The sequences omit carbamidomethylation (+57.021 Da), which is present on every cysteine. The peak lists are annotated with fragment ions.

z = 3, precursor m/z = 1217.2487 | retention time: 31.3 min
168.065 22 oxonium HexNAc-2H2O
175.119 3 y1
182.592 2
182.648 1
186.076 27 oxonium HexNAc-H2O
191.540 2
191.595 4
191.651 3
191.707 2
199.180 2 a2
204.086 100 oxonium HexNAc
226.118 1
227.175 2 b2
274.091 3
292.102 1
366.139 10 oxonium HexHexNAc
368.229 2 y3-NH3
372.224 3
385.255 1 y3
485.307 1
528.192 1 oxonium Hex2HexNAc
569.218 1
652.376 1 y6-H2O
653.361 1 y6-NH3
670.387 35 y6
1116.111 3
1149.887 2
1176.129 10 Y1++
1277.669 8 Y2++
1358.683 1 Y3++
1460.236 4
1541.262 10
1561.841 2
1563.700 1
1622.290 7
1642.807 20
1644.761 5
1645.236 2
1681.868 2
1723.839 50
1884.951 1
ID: IIVPLNNRENISDPTSPLR carrying about 1502 Da of N-glycan of unsettled composition - fairly confident, 90%
Precursor neutral mass: 3648.724 Da

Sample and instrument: Digest: trypsin. The fragments were produced by HCD.